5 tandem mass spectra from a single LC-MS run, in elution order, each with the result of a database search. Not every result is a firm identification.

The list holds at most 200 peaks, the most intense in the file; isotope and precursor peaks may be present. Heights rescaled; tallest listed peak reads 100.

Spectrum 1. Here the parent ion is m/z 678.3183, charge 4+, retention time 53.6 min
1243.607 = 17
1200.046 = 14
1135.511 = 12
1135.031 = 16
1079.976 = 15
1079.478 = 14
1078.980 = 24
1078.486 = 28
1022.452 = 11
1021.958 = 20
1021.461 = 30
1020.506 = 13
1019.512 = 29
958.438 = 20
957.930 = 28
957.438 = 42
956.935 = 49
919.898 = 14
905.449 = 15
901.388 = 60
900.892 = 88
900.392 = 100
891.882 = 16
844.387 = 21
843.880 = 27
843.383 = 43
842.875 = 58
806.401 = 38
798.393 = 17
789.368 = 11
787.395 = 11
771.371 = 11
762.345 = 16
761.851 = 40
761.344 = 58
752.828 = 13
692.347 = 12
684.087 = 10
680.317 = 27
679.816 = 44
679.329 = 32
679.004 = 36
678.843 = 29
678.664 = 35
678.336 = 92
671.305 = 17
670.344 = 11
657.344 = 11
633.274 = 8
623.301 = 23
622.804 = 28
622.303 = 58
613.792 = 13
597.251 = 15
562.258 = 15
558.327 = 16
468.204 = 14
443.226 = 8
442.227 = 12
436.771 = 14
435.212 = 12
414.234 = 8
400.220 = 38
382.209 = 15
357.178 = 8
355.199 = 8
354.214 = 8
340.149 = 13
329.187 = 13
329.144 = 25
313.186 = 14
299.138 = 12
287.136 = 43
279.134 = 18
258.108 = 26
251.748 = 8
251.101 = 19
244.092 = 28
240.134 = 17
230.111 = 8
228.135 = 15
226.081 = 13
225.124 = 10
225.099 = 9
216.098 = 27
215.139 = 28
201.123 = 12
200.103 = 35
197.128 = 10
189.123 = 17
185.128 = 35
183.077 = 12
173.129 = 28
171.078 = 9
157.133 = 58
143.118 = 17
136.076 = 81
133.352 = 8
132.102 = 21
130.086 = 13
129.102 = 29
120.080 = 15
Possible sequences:
1. IAQELNELDYYDSHNVNTRC[Carbamidomethyl]QK - secure, 99%
Bonds covered: 14 of 21
From protein: Alpha-actinin-4 (ACTN4, O43707)
Specificity: one end was not made by the enzyme
Identified fragments: 129.102 = y1-H2O+ | 130.086 = y1-NH3+ | 136.076 = immonium Y | 157.133 = a2+ | 185.128 = b2+ | 200.103 = internal-AQ | 216.098 = internal-NT | 225.099 = internal-SH | 226.081 = internal-NE-H2O | 228.135 = internal-LN | 244.092 = internal-NE | 258.108 = internal-QE | 313.186 = b3+ | 329.144 = internal-AQE | 357.178 = internal-ELN | 414.234 = a4+ | 442.227 = b4+ | 562.258 = y13+++ | 613.792 = y10-NH3++ | 622.303 = y10++ | 622.804 = y10++ iso1 | 623.301 = y10++ iso2 | 671.305 = y11-NH3++ | 692.347 = y5+ | 752.828 = y12-NH3++ | 761.344 = y12++ | 761.851 = y12++ iso1 | 789.368 = y6-NH3+ | 798.393 = b7+ | 806.401 = y6+ | 842.875 = y13++ | 843.383 = y13++ iso1 | 843.880 = y13++ iso2 | 844.387 = y13++ iso3 | 891.882 = y14-NH3++ | 900.392 = y14++ | 900.892 = y14++ iso1 | 901.388 = y14++ iso2 | 905.449 = y7+ | 956.935 = y15++ | 957.438 = y15++ iso1 | 1019.512 = y8+ | 1021.461 = y16++ | 1021.958 = y16++ iso1 | 1022.452 = y16++ iso2 | 1078.486 = y17++ | 1078.980 = y17++ iso1 | 1079.478 = y17++ iso2 | 1079.976 = y17++ iso3 | 1135.031 = y18++ | 1243.607 = y10+

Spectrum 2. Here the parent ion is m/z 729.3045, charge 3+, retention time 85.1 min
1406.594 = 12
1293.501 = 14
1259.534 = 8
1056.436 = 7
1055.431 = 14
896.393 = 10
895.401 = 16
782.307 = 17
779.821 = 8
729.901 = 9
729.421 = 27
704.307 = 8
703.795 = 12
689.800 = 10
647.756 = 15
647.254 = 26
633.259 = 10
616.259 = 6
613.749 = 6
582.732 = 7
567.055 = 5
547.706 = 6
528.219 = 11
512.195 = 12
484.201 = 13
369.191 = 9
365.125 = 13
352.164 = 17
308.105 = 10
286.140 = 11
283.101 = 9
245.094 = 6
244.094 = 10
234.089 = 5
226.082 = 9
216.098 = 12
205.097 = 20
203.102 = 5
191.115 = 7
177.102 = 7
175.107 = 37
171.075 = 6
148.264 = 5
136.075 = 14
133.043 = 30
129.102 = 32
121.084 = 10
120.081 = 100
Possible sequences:
1. FGFC[Carbamidomethyl]PM[Oxidation]AAHEEIC[Carbamidomethyl]TTNEGV - favoured, 80%
2. FGFC[Carbamidomethyl]PMAAH[Oxidation]EEIC[Carbamidomethyl]TTNEGV - outside chance, 5%
3. FGFC[Carbamidomethyl]P[Oxidation]MAAHEEIC[Carbamidomethyl]TTNEGV - outside chance, 5%
From protein: Fibronectin (FN1, P02751)
Identified fragments (first sequence): 120.081 = immonium F | 121.084 = immonium F iso1 | 133.043 = immonium C(cam) | 175.107 = y2+ | 177.102 = a2+ | 203.102 = internal-TT | 205.097 = b2+ | 216.098 = internal-TN | 226.082 = internal-NE-H2O | 244.094 = internal-NE | 245.094 = internal-PM[Oxidation] | 286.140 = y3-H2O+ | 308.105 = internal-FC[Carbamidomethyl] | 352.164 = b3+ | 365.125 = internal-GFC[Carbamidomethyl] | 484.201 = a4+ | 512.195 = b4+ | 582.732 = b10++ | 647.254 = b11++ | 647.756 = b11++ iso1 | 703.795 = b12++ | 1293.501 = b11+ | 1406.594 = b12+

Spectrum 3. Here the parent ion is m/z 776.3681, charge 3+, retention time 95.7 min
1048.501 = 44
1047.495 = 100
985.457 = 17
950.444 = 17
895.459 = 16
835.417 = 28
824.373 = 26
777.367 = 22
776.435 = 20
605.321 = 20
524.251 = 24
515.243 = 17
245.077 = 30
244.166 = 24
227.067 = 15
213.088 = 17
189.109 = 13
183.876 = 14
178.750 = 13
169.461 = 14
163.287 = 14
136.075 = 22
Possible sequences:
1. EDIPPADLSDQVPDTESETRI - probable, 90%
Bonds covered: 5 of 20
From protein: Complement C3 (C3, P01024)
Specificity: one end was not made by the enzyme
Identified fragments: 213.088 = internal-PD | 227.067 = b2-H2O+ | 245.077 = b2+ | 515.243 = y9-H2O++ | 524.251 = y9++ | 605.321 = y5+ | 835.417 = y7+ | 950.444 = y8+ | 1047.495 = y9+ | 1048.501 = y9+ iso1

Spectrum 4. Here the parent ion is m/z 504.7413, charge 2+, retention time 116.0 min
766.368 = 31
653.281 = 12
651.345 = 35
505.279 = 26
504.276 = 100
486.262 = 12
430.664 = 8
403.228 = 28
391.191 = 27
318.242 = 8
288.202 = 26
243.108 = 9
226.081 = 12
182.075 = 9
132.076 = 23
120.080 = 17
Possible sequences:
1. NQDYEALR - favoured, 75%
Identified fragments: 226.081 = b2-NH3+ | 243.108 = b2+ | 288.202 = y2+ | 651.345 = y5+ | 766.368 = y6+

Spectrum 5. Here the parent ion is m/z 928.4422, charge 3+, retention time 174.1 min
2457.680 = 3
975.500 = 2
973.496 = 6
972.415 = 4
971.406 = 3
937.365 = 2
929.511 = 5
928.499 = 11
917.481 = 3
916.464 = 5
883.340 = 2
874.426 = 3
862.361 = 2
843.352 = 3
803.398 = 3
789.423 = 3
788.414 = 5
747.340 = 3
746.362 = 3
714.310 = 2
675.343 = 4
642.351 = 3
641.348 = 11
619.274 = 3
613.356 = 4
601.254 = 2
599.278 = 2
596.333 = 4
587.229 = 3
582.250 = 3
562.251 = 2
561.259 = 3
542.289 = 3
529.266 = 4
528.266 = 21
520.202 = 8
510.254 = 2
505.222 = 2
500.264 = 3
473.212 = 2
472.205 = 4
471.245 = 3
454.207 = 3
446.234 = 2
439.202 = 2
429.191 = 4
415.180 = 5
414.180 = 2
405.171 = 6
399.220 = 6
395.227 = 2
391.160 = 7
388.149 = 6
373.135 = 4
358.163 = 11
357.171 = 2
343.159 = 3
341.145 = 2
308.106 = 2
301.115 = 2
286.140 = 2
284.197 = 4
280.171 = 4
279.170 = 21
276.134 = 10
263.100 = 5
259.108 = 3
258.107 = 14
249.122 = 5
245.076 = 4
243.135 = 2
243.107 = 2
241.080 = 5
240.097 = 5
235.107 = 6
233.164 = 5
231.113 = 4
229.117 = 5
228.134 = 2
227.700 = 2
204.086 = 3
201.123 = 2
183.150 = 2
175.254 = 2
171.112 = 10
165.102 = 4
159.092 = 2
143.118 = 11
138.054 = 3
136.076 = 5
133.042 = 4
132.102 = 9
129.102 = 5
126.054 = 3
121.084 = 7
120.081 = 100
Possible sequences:
1. AVIDEIFQGLDANQDEQVDFQEFI - probable, 90%
Bonds covered: 10 of 23
From protein: Protein S100-A12 (S100A12, P80511)
Specificity: one end was not made by the enzyme
Identified fragments: 120.081 = immonium F | 121.084 = immonium F iso1 | 132.102 = y1+ | 143.118 = a2+ | 171.112 = b2+ | 201.123 = internal-ID-CO | 228.134 = internal-QV | 229.117 = internal-ID | 235.107 = internal-DF-CO | 240.097 = internal-EQ-H2O | 243.107 = internal-NQ | 243.135 = internal-EI | 245.076 = internal-DE | 258.107 = internal-EQ | 263.100 = internal-DF | 276.134 = internal-FQ | 279.170 = y2+ | 280.171 = y2+ iso1 | 284.197 = b3+ | 286.140 = internal-GLD | 301.115 = internal-DAN | 343.159 = internal-QVD | 358.163 = internal-IDE | 373.135 = internal-QDE | 391.160 = internal-DFQ | 399.220 = b4+ | 471.245 = internal-IDEI | 472.205 = internal-DEQV | 473.212 = internal-DEQV iso1 | 510.254 = b5-H2O+ | 520.202 = internal-DFQE | 528.266 = b5+ | 529.266 = b5+ iso1 | 613.356 = a6+ | 641.348 = b6+ | 642.351 = b6+ iso1 | 788.414 = b7+ | 789.423 = b7+ iso1 | 916.464 = b8+ | 973.496 = b9+

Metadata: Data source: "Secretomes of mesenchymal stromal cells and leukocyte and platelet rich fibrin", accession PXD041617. Source species: Homo sapiens. Recorded for this sample: material: L-PRF conditioned medium; extract: conditioned medium, 3 kDa ultrafiltration. Proteolytic enzyme: trypsin. Measured on LTQ Orbitrap Elite (HCD).